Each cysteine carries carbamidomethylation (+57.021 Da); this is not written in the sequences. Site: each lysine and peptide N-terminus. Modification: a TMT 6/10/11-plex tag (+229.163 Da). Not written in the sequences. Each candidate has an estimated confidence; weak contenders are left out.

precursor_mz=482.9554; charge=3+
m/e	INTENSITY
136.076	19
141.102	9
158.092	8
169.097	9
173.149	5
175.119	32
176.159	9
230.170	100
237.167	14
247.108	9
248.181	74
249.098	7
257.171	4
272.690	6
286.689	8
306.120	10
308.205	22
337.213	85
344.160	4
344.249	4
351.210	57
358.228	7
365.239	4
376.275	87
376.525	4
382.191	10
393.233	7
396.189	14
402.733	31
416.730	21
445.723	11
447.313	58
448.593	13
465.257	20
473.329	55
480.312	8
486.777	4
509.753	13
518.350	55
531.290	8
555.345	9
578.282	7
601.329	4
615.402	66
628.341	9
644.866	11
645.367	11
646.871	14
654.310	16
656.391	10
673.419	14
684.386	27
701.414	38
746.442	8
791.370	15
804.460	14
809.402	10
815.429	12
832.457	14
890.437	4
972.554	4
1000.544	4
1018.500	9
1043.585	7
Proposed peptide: RVSEMPAAK, 99%
Elemental formula: C57[13C]8H113N15[15N]2O17S
Calculated monoisotopic mass: 1445.8430 Da
Error: +0.9 ppm
Matched intensity: 52%
Cleavages seen: 6 of 8
Source protein: General transcription factor IIF subunit 1 (GTF2F1, P35269)
Stretches of unproven order: R1-S3
Interpreted peaks:
- 230.170: intact tag
- 376.275: y(1)
- 615.402: y(4)
- 447.313: y(2)
- 351.210: b(4)^2
- 518.350: y(3)
- 701.414: b(4)
- 684.386: b(4)-17
- 308.205: y(4)^2
- 416.730: b(5)^2
- 465.257: b(6)^2
- 832.457: b(5)
- 804.460: a(5)
- 673.419: a(4)
- 815.429: b(5)-17
- 141.102: internal PA-28
- 555.345: b(3)-17
- 169.097: internal PA
- 286.689: b(3)^2
- 746.442: y(5)
- 1000.544: b(7)
- 972.554: a(7)

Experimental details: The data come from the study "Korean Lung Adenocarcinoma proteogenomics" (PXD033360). organism=Homo sapiens. Experimental condition: material: lung tissue; clinical group: never-smoker lung adenocarcinoma without EGFR or ALK alteration; extract: tryptic peptides, high-pH reversed-phase fraction, global proteome; fraction: 23. Digestion of the proteins employed trypsin. Fragment spectra were generated by HCD and measured on Q Exactive.